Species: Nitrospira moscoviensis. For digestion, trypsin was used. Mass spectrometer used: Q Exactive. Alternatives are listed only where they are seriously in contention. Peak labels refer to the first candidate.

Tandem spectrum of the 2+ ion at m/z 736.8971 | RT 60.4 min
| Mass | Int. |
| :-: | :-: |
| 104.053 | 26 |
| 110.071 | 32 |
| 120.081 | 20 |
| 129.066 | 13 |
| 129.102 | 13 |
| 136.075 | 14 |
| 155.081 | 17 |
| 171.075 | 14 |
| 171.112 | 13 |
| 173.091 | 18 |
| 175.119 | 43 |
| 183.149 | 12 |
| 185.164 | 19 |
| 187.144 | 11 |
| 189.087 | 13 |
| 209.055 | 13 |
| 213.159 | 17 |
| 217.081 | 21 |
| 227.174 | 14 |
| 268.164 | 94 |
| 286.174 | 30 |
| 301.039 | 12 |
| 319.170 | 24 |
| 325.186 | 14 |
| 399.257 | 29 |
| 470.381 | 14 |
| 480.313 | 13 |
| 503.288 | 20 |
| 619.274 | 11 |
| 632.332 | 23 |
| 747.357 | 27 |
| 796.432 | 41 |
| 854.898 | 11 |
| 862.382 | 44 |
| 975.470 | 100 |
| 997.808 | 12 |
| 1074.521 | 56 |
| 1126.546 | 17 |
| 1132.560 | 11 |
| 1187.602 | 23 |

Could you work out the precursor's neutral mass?
A neutral mass of 1471.780 Da follows from (m/z − 1.00728) × 2.

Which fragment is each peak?
- 175.119: y1 +R
- 503.288: y4 +QSI
- 632.332: y5 +E
- 747.357: y6 +D
- 862.382: y7 +D
- 975.470: y8 +I
- 1074.521: y9 +V
- 173.091: b2 +AT
- 286.174: b3 +I
- 399.257: b4 +L
- 155.081: b2-H2O
- 268.164: b3-H2O
- 480.313: b5-H2O
- 185.164: internal LV-CO
- 213.159: internal LV
- 227.174: internal IL

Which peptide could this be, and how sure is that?
ATILVIDDEQSIR
Probability correct: 99%

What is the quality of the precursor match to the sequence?
The m/z should be 736.9014 in theory, so the error is -5.8 ppm.

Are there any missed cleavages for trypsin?
None were missed.

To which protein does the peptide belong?
Response regulator, CheY like (NITMOv2_2436, A0A0K2GDA1), residues 2 to 14.